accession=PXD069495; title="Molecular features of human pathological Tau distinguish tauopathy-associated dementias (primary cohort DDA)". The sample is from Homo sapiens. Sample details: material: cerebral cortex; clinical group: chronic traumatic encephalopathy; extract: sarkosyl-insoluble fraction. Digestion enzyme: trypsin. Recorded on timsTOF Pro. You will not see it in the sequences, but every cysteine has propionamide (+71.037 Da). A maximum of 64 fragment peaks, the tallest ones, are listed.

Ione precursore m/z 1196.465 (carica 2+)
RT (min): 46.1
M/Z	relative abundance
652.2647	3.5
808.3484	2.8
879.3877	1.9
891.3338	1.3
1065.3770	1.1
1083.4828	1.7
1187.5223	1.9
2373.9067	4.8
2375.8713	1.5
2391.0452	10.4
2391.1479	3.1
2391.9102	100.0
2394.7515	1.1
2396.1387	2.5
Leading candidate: CEEGQCVCDEGFAGVDCSEK [high]
Elemental formula: C94H146N26O39S4
Monoisotopic mass: 2390.9123 Da
Cleavages seen: 6 of 19
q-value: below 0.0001
Taxon: Homo sapiens
Observed mass: 2390.915 Da
Annotated peaks: y5 (652.2647), y7 (808.3484), y8 (879.3877), b7 (891.3338), b8 (1065.3770), y10 (1083.4828), prec (2391.9102)